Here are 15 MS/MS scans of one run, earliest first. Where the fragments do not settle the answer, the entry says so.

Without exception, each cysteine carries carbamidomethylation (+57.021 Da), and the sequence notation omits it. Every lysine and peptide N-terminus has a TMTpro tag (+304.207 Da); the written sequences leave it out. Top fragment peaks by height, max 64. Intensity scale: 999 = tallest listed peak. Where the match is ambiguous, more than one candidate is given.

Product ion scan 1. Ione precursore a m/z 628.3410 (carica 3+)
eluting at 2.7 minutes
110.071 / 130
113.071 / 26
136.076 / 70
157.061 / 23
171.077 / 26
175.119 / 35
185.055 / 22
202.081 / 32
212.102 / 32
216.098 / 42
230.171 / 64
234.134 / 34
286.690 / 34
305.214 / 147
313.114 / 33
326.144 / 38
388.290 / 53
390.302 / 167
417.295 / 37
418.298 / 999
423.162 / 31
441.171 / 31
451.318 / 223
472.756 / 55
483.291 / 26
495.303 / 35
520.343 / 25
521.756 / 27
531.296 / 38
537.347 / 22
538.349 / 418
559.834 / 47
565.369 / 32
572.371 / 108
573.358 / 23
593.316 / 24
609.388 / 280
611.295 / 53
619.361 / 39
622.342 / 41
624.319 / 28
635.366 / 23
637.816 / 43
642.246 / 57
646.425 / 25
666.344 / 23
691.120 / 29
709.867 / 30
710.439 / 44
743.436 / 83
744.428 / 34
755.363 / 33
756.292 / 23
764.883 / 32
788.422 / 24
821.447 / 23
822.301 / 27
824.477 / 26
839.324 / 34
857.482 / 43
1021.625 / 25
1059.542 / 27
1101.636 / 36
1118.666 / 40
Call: LPGGNNSN(+0.98)NTASK (prob. 0.90)
Matched peaks:
451.318 y1
538.349 y2
609.388 y3
710.439 y4
824.477 y5
418.298 b1
572.371 b3
743.436 b5
857.482 b6
1059.542 b8
520.343 y2-H2O
390.302 a1
622.342 p-H2O 3+
202.081 int NS
212.102 int PGG
216.098 int NT
326.144 int PGGN
305.214 intact tag

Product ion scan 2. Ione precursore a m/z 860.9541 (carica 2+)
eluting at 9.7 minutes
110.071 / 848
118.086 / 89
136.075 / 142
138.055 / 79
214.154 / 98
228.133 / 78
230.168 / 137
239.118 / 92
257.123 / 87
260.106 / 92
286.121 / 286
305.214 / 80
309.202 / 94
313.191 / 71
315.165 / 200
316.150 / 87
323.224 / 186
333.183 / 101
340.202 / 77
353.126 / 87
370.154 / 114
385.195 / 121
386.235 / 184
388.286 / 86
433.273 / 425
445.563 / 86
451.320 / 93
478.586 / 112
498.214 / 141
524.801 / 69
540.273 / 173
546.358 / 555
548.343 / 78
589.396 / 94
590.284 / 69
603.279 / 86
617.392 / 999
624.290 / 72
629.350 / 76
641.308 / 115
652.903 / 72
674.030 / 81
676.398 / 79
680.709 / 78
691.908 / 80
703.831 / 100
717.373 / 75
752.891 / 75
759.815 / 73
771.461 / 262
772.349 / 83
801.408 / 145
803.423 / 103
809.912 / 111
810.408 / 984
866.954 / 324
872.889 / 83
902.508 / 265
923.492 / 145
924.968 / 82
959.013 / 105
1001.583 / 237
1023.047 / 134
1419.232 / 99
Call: QLAPGMVQQMQSV (prob. 0.99)
Matched peaks:
118.086 y1
333.183 y3
433.273 b1
546.358 b2
617.392 b3
771.461 b5
902.508 b6
1001.583 b7
315.165 y3-H2O
316.150 y3-NH3
589.396 a3
286.121 int PGM
641.308 int PGMVQQ
305.214 intact tag

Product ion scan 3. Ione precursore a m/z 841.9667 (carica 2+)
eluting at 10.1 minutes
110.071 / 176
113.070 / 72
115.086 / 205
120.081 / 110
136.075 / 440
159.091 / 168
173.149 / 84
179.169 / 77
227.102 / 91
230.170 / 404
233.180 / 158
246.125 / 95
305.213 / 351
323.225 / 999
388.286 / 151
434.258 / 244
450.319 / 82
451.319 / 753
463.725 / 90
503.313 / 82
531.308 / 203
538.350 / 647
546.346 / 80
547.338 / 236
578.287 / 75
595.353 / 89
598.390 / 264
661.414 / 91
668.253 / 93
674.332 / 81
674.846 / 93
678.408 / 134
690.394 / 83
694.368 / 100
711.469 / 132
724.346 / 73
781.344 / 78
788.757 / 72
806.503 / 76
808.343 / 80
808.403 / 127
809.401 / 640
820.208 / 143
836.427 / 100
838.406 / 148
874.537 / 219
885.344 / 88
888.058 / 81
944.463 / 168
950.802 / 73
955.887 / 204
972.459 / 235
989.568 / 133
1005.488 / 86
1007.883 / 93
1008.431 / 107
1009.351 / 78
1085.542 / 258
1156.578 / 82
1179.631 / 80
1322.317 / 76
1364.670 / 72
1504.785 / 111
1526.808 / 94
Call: PEYDYLFK (prob. 0.99)
Matched peaks:
451.319 y1
598.390 y2
711.469 y3
874.537 y4
989.568 y5
531.308 b2
694.368 b3
809.401 b4
972.459 b5
1085.542 b6
503.313 a2
944.463 a5
120.081 imm F
136.075 imm Y
305.213 intact tag

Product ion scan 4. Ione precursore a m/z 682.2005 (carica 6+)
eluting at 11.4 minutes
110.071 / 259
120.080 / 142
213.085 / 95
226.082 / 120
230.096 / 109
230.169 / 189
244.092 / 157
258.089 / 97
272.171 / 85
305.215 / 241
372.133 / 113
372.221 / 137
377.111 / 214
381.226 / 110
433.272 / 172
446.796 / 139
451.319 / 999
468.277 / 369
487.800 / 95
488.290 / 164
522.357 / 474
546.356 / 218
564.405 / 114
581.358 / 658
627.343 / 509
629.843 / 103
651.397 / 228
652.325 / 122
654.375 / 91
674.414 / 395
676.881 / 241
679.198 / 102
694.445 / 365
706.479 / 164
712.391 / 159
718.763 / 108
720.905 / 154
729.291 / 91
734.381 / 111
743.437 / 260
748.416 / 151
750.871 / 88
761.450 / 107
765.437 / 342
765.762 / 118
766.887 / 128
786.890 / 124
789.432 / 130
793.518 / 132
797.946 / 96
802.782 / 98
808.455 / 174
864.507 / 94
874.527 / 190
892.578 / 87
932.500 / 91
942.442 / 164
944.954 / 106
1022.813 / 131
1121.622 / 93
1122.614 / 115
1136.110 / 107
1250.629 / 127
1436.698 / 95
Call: YLIVVTDGHPLEGYKEPCGGLEDAVNEAK selected as M+2 (prob. 0.90)
Matched peaks:
451.319 y1
522.357 y2
651.397 y3
765.437 y4
864.507 y5
468.277 b1
581.358 b2
694.445 b3
793.518 b4
892.578 b5
808.455 b16 3+
748.416 y4-NH3
372.133 int PCGG
110.071 imm H
305.215 intact tag

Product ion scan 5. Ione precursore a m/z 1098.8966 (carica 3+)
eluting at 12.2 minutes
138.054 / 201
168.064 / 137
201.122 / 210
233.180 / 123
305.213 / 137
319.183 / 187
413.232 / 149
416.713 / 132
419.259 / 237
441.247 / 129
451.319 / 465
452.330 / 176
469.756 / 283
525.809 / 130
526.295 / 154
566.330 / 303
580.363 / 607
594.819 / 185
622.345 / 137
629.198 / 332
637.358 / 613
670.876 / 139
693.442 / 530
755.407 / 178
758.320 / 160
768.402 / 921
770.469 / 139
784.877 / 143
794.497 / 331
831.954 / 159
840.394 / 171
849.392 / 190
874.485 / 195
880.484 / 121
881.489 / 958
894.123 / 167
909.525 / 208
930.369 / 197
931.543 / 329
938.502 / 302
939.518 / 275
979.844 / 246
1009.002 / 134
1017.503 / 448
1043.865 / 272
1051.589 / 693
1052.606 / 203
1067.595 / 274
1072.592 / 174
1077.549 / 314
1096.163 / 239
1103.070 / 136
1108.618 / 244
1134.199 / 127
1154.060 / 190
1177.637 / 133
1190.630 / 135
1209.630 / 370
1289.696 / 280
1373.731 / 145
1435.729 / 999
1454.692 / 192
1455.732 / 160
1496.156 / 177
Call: NFAMIGLGCGEGGEIIVTDM(+15.99)DTIEK (prob. 0.90)
Matched peaks:
451.319 y1
580.363 y2
693.442 y3
794.497 y4
909.525 y5
419.259 b1
566.330 b2
637.358 b3
768.402 b4
881.489 b5
938.502 b6
1051.589 b7
1108.618 b8
1454.692 b11
305.213 intact tag

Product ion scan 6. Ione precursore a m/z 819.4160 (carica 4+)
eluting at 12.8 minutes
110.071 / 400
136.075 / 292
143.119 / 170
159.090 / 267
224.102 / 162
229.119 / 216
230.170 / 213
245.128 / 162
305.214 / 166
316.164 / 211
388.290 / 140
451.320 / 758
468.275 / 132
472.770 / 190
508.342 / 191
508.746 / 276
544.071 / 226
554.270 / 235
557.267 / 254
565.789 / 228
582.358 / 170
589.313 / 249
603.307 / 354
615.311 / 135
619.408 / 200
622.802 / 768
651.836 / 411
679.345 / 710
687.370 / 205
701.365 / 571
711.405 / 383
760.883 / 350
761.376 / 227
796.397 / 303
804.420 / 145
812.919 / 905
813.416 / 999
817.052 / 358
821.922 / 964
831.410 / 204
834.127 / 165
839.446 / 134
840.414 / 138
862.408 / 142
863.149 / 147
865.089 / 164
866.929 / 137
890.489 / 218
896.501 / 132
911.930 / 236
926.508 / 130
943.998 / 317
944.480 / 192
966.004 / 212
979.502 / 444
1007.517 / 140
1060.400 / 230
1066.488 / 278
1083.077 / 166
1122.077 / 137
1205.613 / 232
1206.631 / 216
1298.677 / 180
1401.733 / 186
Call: TAANGHCIDIYACALDQTGLLEMK selected as M+1 (prob. 0.45) or TAANGHCIDIYACALDQ(+0.98)TGLLEMK (prob. 0.40)
Either deamidation, or the instrument picked a heavier isotope.
Matched peaks (best match):
451.320 y1
582.358 y2
711.405 y3
508.746 b7 2+
622.802 b9 2+
679.345 b10 2+
760.883 b11 2+
796.397 b12 2+
911.930 b14 2+
839.446 b6-NH3
110.071 imm H
136.075 imm Y
305.214 intact tag

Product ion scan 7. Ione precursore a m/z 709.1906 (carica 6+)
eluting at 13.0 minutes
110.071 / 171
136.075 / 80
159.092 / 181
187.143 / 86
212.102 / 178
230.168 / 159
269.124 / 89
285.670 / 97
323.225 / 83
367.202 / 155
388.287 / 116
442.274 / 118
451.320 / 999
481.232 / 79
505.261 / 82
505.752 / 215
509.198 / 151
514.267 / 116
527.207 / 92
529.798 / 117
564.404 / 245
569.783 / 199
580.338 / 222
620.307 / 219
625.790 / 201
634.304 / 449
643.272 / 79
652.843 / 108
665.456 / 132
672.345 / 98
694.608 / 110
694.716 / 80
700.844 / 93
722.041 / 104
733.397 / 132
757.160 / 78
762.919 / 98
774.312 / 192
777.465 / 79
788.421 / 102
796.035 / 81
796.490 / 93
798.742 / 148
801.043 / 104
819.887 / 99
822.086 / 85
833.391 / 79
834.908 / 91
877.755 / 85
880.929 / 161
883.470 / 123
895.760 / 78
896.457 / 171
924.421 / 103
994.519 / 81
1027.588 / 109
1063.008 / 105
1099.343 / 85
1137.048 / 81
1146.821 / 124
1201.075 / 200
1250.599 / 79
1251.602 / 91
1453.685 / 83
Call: HQYYNQEWTLWDRFEVQGLQPNGEEMTLK selected as M+2 (prob. 0.90) or HQYYNQEWTLWDRFEVQGLQPN(+0.98)GEEMTLK selected as M+1 (prob. 0.10)
Either deamidation, or the instrument picked a heavier isotope.
Matched peaks (best match):
451.320 y1
564.404 y2
665.456 y3
796.490 y4
994.519 y22 3+
442.274 b1
285.670 b2 2+
733.397 b3
367.202 b3 2+
896.457 b4
505.752 b5 2+
569.783 b6 2+
634.304 b7 2+
1453.685 b8
1063.008 b13 2+
1201.075 b15 2+
801.043 b15 3+
1250.599 b16 2+
895.760 b18 3+
652.843 y9-H2O 2+
625.790 b7-NH3 2+
212.102 int PN
269.124 int PNG
527.207 int PNGEE
110.071 imm H
136.075 imm Y
159.092 imm W

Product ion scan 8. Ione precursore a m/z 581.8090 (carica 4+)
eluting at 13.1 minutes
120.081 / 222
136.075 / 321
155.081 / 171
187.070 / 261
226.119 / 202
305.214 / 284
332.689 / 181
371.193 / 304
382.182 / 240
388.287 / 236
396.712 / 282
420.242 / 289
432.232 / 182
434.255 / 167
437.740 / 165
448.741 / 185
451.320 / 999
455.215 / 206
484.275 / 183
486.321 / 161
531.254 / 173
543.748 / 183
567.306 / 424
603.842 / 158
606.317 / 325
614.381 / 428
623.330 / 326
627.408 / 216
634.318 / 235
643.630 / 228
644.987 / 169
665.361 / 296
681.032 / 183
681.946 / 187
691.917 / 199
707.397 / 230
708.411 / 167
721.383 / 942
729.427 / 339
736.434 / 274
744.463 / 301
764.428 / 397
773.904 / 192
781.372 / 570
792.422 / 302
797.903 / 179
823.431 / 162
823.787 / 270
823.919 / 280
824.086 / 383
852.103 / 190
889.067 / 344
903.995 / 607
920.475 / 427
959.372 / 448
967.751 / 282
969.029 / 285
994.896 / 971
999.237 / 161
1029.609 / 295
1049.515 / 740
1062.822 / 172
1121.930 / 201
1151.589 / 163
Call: DMTEVISSLENANYK selected as M+2 (prob. 0.75)
Matched peaks:
451.320 y1
614.381 y2
420.242 b1
781.372 b4
448.741 y5-NH3 2+
634.318 b3-H2O
136.075 imm Y
305.214 intact tag

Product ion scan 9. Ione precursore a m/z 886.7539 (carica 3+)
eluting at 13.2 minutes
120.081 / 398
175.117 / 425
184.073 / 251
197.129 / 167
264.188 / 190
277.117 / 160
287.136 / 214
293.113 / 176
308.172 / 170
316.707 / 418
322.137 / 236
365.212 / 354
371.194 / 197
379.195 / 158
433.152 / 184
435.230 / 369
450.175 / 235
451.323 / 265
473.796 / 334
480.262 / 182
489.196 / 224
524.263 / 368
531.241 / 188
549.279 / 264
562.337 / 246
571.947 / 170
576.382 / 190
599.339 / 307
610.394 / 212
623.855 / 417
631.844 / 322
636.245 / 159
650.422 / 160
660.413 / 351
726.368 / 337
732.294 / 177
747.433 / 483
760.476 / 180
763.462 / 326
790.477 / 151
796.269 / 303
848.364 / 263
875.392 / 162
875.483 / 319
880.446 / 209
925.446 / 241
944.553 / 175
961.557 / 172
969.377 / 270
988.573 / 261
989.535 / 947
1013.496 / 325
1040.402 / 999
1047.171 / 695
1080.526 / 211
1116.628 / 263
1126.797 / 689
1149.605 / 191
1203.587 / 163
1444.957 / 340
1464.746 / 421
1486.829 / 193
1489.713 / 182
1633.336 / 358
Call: NQISQLQEQLMMLCADCDR selected as M+1 (prob. 0.99)
Matched peaks:
175.117 y1
450.175 y3
636.245 y5
796.269 y6
1040.402 y8
660.413 b3
747.433 b4
875.483 b5
988.573 b6
1116.628 b7
1486.829 b10
433.152 y3-NH3
371.194 int LQE

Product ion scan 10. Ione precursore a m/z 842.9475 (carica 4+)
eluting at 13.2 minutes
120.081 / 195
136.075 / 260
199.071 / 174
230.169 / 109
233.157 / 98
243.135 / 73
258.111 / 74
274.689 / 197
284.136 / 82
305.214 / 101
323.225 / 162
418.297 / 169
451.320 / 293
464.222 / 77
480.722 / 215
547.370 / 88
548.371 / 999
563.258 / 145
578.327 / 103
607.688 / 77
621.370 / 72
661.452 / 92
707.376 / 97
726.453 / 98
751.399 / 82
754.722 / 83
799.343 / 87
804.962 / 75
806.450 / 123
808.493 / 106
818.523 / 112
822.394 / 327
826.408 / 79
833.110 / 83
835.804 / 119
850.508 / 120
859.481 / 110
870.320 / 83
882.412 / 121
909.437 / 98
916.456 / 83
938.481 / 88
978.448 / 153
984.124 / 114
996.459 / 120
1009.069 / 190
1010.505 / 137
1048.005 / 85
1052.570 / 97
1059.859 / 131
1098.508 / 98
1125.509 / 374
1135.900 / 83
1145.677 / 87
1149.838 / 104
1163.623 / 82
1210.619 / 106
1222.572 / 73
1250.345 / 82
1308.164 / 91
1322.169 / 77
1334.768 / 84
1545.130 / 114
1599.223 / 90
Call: ICEDSSELLDSDALNRPLNIM(+15.99)IPK selected as M+1 (prob. 0.95)
Matched peaks:
451.320 y1
548.371 y2
274.689 y2 2+
661.452 y3
808.493 y4
850.508 y12 2+
1009.069 y15 2+
418.297 b1
578.327 b2
707.376 b3
822.394 b4
909.437 b5
996.459 b6
1125.509 b7
978.448 b6-H2O
305.214 intact tag

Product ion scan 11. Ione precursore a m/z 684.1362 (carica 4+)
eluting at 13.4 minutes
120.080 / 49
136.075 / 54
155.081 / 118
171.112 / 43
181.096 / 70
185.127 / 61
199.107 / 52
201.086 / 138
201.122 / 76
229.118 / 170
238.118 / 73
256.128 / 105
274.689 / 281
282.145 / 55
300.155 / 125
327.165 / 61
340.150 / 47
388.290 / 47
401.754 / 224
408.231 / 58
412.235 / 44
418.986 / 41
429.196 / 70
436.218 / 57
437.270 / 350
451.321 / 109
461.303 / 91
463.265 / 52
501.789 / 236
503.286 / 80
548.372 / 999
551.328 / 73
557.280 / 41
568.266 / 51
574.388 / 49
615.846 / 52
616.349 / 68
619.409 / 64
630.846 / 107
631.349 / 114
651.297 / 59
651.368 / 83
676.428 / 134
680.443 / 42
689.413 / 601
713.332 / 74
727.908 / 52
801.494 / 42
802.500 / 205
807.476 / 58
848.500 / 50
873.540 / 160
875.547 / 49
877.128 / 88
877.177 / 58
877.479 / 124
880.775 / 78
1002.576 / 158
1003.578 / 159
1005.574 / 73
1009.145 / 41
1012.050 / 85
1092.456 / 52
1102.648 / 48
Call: GVIDLAEVEAVAPGTPTMGAPK selected as M+2 (prob. 0.99)
Matched peaks:
451.321 y1
548.372 y2
274.689 y2 2+
619.409 y3
676.428 y4
807.476 y5
1005.574 y7
503.286 y7 2+
630.846 y10 2+
461.303 b2
574.388 b3
689.413 b4
802.500 b5
873.540 b6
1002.576 b7
155.081 int PG
171.112 int AV
181.096 int TP-H2O
185.127 int LA
199.107 int TP
201.086 int AE
201.122 int ID-CO
229.118 int ID
238.118 int PGT-H2O
256.128 int PGT
300.155 int DLA
327.165 int APGT
429.196 int DLAE
631.349 y10 2+ isotope
1003.578 b7 isotope

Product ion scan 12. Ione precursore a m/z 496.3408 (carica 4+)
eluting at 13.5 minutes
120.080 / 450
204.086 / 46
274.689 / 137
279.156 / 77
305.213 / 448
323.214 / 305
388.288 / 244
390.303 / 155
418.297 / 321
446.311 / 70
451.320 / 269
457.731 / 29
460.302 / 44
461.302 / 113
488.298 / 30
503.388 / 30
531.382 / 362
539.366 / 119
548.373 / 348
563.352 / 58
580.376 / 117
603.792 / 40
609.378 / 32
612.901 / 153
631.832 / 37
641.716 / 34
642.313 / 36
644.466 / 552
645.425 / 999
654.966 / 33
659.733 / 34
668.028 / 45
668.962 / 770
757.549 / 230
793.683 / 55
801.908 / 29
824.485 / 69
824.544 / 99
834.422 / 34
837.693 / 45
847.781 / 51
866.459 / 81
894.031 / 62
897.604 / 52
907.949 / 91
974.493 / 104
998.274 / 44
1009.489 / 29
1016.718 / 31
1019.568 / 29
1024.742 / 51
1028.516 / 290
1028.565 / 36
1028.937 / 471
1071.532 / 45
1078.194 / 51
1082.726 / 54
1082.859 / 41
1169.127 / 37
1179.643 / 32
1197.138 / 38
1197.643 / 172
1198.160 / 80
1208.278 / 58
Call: ILLLFKPPK selected as M+1 (prob. 0.99)
Matched peaks:
451.320 y1
548.373 y2
274.689 y2 2+
645.425 y3
323.214 y3 2+
539.366 y4 2+
612.901 y5 2+
418.297 b1
531.382 b2
644.466 b3
757.549 b4
668.962 b6 2+
390.303 a1
503.388 a2
580.376 int FK
120.080 imm F
305.213 intact tag

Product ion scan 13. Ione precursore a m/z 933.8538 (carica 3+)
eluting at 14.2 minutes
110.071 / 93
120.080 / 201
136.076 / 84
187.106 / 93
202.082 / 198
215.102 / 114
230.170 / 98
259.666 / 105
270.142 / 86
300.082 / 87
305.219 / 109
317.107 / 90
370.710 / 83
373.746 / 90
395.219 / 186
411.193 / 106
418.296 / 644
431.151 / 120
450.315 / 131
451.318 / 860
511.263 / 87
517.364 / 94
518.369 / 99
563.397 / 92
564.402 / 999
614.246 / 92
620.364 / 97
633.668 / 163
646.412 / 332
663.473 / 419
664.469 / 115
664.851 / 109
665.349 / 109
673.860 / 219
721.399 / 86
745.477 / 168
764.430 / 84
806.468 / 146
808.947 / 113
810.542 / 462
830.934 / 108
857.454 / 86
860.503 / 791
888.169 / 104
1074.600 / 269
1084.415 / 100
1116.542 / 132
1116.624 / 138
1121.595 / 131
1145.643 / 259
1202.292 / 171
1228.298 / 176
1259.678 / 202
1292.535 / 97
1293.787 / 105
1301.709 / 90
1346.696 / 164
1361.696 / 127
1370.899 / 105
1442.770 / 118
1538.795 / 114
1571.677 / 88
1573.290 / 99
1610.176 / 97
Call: IVEVDVDANSLNSNDVFVLK selected as M+1 (prob. 0.99)
Matched peaks:
451.318 y1
564.402 y2
663.473 y3
810.542 y4
418.296 b1
517.364 b2
646.412 b3
745.477 b4
860.503 b5
1074.600 b7
1145.643 b8
1259.678 b9
1346.696 b10
1442.770 b11-NH3
187.106 int VD-CO
202.082 int NS
215.102 int VD
317.107 int SND
431.151 int NSND
120.080 imm F
518.369 b2 isotope

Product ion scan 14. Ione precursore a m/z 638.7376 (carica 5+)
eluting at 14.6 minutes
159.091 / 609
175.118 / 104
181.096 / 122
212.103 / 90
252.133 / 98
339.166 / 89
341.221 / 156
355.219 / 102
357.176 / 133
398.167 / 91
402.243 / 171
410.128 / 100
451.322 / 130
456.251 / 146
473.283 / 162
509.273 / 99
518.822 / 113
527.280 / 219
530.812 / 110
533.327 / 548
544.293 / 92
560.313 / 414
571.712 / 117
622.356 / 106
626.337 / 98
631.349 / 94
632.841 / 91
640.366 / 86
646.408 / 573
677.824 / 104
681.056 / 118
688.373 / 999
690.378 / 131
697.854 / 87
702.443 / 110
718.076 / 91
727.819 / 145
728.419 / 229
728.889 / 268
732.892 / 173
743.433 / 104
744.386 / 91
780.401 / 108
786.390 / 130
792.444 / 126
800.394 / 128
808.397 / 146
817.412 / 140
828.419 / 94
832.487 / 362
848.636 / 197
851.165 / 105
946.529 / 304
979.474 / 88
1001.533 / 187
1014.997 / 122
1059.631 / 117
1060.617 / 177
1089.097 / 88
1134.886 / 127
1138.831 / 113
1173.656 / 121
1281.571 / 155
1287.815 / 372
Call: LDLWNLNNDTEVPTASVAIEGASALNR selected as M+2 (prob. 0.99)
Matched peaks:
175.118 y1
402.243 y3
473.283 y4
560.313 y5
631.349 y6
688.373 y7
817.412 y8
1001.533 y10
728.889 y15 2+
533.327 b2
646.408 b3
832.487 b4
946.529 b5
1173.656 b7
456.251 y4-NH3
800.394 y8-NH3
357.176 int PTAS
527.280 int PTASVA
159.091 imm W

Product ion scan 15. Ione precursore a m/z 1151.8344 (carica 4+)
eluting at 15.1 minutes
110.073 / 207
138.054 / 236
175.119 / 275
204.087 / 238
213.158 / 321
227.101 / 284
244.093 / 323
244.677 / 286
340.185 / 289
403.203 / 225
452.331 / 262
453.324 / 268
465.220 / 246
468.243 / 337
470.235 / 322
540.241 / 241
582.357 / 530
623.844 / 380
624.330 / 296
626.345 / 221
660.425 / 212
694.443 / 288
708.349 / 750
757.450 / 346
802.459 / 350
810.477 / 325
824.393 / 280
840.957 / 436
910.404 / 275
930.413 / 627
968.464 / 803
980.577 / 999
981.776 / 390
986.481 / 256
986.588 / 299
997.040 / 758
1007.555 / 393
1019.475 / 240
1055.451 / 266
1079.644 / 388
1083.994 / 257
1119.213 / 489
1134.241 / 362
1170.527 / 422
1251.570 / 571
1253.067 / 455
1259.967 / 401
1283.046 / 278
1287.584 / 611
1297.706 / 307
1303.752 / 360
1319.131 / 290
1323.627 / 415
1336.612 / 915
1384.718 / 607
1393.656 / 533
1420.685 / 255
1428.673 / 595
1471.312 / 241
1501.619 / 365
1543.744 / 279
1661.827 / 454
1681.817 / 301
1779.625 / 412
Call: DSSNPYPNFNFNISHQGDYAVLAAEPELQVGIDIMK selected as M+2 (prob. 0.85)
Matched peaks:
582.357 y2
810.477 y4
980.577 y6
1079.644 y7
708.349 b4
968.464 b6
1083.994 b16 2+
1251.570 b19 2+
1336.612 b21 2+
1428.673 b23 2+
1303.752 y9-NH3
340.185 int PEL
468.243 int PELQ
624.330 int PELQVG
110.073 imm H

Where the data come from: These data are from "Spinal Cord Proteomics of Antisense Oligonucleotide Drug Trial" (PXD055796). The sample was taken from Homo sapiens. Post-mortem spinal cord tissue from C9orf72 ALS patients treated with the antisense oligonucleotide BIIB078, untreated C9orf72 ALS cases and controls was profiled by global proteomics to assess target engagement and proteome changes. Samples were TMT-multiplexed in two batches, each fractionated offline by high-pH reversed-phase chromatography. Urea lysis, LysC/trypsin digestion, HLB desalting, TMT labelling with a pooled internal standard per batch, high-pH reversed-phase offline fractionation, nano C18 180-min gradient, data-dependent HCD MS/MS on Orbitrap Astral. Conditions of this sample: run type: fraction series; material: spinal cord tissue; extract: high-pH reversed-phase peptide fraction; fraction: 86. The proteins underwent trypsin digestion. The peptide ions were fragmented by HCD; the mass spectrometer was Orbitrap Astral.